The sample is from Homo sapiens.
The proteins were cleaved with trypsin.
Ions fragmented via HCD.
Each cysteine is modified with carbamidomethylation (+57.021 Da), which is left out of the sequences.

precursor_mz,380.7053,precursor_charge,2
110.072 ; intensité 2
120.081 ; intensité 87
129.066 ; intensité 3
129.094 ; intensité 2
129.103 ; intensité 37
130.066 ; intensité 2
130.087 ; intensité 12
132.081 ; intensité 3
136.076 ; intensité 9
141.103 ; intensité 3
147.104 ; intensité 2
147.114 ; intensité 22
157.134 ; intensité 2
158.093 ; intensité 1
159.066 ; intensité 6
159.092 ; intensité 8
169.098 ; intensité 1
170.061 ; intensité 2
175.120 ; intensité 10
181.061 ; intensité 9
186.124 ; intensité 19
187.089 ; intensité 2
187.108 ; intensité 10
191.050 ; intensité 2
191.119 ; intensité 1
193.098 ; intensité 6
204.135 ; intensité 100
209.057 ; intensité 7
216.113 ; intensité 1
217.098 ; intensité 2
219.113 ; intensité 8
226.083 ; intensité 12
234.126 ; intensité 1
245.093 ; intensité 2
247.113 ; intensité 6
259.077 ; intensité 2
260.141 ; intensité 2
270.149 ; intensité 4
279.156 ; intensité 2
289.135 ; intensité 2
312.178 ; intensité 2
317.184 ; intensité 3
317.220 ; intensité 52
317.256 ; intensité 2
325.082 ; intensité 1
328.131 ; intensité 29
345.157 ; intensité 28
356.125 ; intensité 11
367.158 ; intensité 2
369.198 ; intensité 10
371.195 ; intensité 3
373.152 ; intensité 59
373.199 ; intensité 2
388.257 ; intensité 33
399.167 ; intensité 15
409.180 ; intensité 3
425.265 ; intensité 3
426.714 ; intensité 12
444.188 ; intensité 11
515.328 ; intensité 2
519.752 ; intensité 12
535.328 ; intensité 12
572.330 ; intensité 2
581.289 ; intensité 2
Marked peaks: [(147.114, "y_1 +K"), (204.135, "y_2 +G"), (317.220, "y_3 +L"), (388.257, "y_4 +A"), (535.328, "y_5 +F"), (226.083, "b_2 +[Gln->pyro-Glu]-QN"), (373.152, "b_3 +F"), (444.188, "b_4 +A"), (129.103, "y_1-H2O"), (130.087, "y_1-NH3"), (186.124, "y_2-H2O"), (187.108, "y_2-NH3"), (209.057, "b_2-NH3"), (356.125, "b_3-NH3"), (345.157, "a_3"), (191.119, "internal-FA-CO"), (219.113, "internal-FA"), (120.081, "F immonium")]
Peptide: [Gln->pyro-Glu]-QNFALGK [99%]
Mods: cyclisation to pyroglutamate on the N-terminus
Elemental formula: C35H53N9O10
Protein match: DCC-interacting protein 13-beta (APPL2, Q8NEU8)
Location: 71-77
Neutral mass: 759.396 Da